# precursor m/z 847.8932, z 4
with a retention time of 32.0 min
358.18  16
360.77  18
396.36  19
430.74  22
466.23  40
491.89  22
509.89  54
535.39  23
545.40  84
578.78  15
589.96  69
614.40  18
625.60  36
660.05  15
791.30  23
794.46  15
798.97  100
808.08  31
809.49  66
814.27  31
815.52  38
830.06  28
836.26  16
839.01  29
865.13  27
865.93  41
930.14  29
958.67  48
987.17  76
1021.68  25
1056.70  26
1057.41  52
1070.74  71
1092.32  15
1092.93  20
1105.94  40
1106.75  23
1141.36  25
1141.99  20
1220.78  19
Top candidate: [TMT6plex]-GAPPPAASASAAAS[Phospho]GGEDEEEASSPDSGHLK[TMT6plex]
Conf.: 0.55
Other possibilities: [TMT6plex]-GAPPPAAS[Phospho]ASAAASGGEDEEEASSPDSGHLK[TMT6plex] - 0.30; [TMT6plex]-GAPPPAASAS[Phospho]AAASGGEDEEEASSPDSGHLK[TMT6plex] - 0.15
Protein: Zinc finger protein 367 (ZNF367, Q7RTV3); Location: 110-140; Species: Homo sapiens; Observed mass: 3387.544 Da
Assignments, assuming the first: y7++ (491.89); y9++ +SS (578.78); y13++ (808.08); y15++ +ED (930.14); y16++ +G (958.67); y17++ +G (987.17); y18++ +S[Phospho] (1070.74); y19++ +A (1105.94); y20++ +A (1141.36); y22++ +SA (1220.78); y22+++ (814.27); b2 +[TMT6plex]-GA (358.18); b6++ (360.77); b7 +A (791.30); b7++ (396.36); y18-H3PO4++ (1021.68); b14-H3PO4++ (660.05); b18-H3PO4++ (839.01); y10++ or y15-H2O+++ (614.40)

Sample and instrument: The specimen is from Homo sapiens. Recorded for this sample: strain: HEK293T; material: cells; extract: phosphopeptide enrichment (Fe-NTA); fraction: 5. Protease: trypsin. Mass spectrometer Orbitrap Fusion Lumos, fragmentation CID. Low-resolution MS/MS; allow 0.5 m/z on fragment masses.